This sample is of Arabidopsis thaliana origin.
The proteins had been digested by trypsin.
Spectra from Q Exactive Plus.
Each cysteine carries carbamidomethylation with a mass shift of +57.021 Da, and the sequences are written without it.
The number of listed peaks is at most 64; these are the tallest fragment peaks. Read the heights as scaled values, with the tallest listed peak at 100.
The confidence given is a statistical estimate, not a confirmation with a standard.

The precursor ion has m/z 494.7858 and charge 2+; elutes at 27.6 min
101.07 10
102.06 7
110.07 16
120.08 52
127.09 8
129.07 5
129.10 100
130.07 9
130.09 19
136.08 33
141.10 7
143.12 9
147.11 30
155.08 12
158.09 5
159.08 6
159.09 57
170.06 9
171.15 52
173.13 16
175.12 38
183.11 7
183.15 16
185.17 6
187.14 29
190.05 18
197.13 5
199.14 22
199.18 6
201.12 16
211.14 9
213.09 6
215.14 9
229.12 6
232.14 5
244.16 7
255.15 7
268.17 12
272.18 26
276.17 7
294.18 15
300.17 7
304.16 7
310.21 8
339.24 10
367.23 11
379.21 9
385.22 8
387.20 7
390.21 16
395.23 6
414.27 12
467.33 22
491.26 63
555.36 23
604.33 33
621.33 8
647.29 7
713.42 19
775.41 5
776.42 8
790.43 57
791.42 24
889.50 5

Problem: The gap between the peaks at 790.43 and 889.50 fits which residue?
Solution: The peaks are 99.07 apart, matching valine (V) with residue mass 99.07.

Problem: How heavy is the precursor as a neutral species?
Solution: The calculation (m/z − 1.00728) × 2 returns 987.557 Da.

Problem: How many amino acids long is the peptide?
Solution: Number of residues: 9.

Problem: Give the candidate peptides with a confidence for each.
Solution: VVWITGASR
Match confidence: 99%
Could also be: none found

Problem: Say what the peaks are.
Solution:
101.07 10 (unassigned)
102.06 7 (unassigned)
110.07 16 (unassigned)
120.08 52 (unassigned)
127.09 8 (unassigned)
129.07 5 (unassigned)
129.10 100 (unassigned)
130.07 9 (unassigned)
130.09 19 (unassigned)
136.08 33 (unassigned)
141.10 7 (unassigned)
143.12 9 (unassigned)
147.11 30 (unassigned)
155.08 12 (unassigned)
158.09 5 (y1-NH3)
159.08 6 (unassigned)
159.09 57 (imm(W))
170.06 9 (unassigned)
171.15 52 (a2)
173.13 16 (unassigned)
175.12 38 (y1)
183.11 7 (unassigned)
183.15 16 (unassigned)
185.17 6 (unassigned)
187.14 29 (unassigned)
190.05 18 (unassigned)
197.13 5 (unassigned)
199.14 22 (b2)
199.18 6 (unassigned)
201.12 16 (unassigned)
211.14 9 (unassigned)
213.09 6 (unassigned)
215.14 9 (unassigned)
229.12 6 (unassigned)
232.14 5 (unassigned)
244.16 7 (unassigned)
255.15 7 (unassigned)
268.17 12 (unassigned)
272.18 26 (unassigned)
276.17 7 (unassigned)
294.18 15 (unassigned)
300.17 7 (unassigned)
304.16 7 (unassigned)
310.21 8 (unassigned)
339.24 10 (unassigned)
367.23 11 (unassigned)
379.21 9 (unassigned)
385.22 8 (b3)
387.20 7 (y7-NH3^2+)
390.21 16 (y4)
395.23 6 (unassigned)
414.27 12 (unassigned)
467.33 22 (unassigned)
491.26 63 (y5)
555.36 23 (unassigned)
604.33 33 (y6)
621.33 8 (unassigned)
647.29 7 (unassigned)
713.42 19 (unassigned)
775.41 5 (unassigned)
776.42 8 (unassigned)
790.43 57 (y7)
791.42 24 (unassigned)
889.50 5 (y8)

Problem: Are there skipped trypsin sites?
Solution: Zero missed sites.

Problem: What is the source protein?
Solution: T21P5.25 protein (T21P5.25, Q9SRN7), residues 45 to 53 (other genes whose proteins hold it: 1).